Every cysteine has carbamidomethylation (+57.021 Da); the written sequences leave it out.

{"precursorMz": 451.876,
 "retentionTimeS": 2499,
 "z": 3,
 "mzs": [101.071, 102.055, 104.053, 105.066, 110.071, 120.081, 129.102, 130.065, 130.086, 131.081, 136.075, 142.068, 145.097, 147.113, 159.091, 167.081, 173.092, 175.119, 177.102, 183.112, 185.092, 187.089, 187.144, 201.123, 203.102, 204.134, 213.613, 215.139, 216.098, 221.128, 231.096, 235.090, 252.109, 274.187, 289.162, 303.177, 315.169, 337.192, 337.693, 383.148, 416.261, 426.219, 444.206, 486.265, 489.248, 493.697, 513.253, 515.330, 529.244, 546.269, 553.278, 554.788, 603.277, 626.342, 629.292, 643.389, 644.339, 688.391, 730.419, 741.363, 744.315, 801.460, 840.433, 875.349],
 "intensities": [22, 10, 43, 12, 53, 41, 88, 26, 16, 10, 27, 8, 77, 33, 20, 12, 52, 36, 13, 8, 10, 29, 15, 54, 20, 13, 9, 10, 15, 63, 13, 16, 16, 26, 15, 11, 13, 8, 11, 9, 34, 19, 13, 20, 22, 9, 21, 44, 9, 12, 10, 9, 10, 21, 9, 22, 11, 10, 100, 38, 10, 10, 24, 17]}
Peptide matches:
1. MMNHVDLSHNR (high, 99%)
Molecular formula: C54H88N20O17S2
Backbone bonds with an ion: 9 of 10
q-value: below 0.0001
Protein: CD180 antigen (Cd180, Q62192)
Location: 521-531
Protein's organism: Mus musculus
Measured neutral mass: 1352.606 Da
Order not fixed by the main ion series: none
Assigned peaks:
175.119	y1
289.162	y2
426.219	y3
213.613	y3++
513.253	y4
626.342	y5
741.363	y6
840.433	y7
489.248	y8++
546.269	y9++
603.277	y10-NH3++
235.090	a2
383.148	internal MNH
104.053	imm M
110.071	imm H

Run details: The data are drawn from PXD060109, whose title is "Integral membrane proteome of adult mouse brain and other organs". The biological source of the sample is Mus musculus. The sample: genotype: wild type; material: spleen; extract: integral membrane fraction (carbonate-extracted); time: adult. The proteins underwent trypsin digestion.